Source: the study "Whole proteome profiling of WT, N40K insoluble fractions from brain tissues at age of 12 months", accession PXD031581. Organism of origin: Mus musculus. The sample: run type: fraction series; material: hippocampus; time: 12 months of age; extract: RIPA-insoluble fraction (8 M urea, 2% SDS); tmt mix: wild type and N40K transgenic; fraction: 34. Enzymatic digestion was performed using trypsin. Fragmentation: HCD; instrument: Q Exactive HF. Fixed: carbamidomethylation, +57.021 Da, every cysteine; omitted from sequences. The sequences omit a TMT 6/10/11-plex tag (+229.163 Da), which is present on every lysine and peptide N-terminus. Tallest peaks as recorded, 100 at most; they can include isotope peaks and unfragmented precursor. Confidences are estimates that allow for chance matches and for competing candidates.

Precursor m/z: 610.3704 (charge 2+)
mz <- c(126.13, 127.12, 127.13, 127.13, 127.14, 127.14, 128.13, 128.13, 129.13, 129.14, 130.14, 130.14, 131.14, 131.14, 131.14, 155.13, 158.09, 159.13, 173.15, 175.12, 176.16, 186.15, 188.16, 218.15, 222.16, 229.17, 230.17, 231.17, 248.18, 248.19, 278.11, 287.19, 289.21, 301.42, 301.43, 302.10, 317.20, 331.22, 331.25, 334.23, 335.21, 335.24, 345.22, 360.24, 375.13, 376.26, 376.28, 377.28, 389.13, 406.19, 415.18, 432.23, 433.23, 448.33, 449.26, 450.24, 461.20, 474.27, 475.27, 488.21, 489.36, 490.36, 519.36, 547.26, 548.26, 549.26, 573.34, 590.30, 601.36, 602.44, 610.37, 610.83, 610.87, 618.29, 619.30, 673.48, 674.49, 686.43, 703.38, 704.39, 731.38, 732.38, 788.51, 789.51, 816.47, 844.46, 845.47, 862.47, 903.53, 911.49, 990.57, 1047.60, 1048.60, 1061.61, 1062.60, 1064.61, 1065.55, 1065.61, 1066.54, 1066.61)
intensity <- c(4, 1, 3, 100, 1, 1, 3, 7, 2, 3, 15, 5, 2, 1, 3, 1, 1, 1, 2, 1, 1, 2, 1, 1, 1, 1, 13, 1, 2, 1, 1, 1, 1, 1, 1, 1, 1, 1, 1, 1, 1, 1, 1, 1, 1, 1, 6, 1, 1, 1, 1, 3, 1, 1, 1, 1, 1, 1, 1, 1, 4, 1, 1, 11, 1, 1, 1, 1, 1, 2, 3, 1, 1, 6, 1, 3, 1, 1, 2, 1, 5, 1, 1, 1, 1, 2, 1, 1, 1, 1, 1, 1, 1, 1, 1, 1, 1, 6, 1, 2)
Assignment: SDDALLK (prob. 99%)
Formula: C48[13C]8H96N10[15N]2O17 | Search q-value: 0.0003 | Precursor neutral mass: 1218.726 Da | Order not shown by the fragments: none
Fragment annotation: 376.28 (y1+ +K), 489.36 (y2+ +L), 602.44 (y3+ +L), 673.48 (y4+ +A), 788.51 (y5+ +D), 903.53 (y6+ +D), 317.20 (b1+ +S), 432.23 (b2+ +D), 547.26 (b3+ +D), 618.29 (b4+ +A), 731.38 (b5+ +L), 844.46 (b6+ +L), 289.21 (a1+), 590.30 (a4+), 703.38 (a5+), 816.47 (a6+), 601.36 (prec-H2O++), 610.37 (prec++), 302.10 (internal DDA), 415.18 (internal DDAL), 230.17 (intact tag), 126.13 (reporter), 127.12 (reporter), 127.13 (reporter), 127.13 (reporter), 127.14 (reporter), 127.14 (reporter), 128.13 (reporter), 128.13 (reporter), 129.13 (reporter), 129.14 (reporter), 130.14 (reporter), 130.14 (reporter), 131.14 (reporter), 131.14 (reporter), 131.14 (reporter), 231.17 (intact tag 13C), 377.28 (y1+ 13C), 433.23 (b2+ 13C), 490.36 (y2+ 13C), 548.26 (b3+ 13C), 549.26 (b3+ 13C2), 610.87 (prec++ 13C), 619.30 (b4+ 13C), 674.49 (y4+ 13C), 704.39 (a5+ 13C), 732.38 (b5+ 13C), 789.51 (y5+ 13C), 845.47 (b6+ 13C)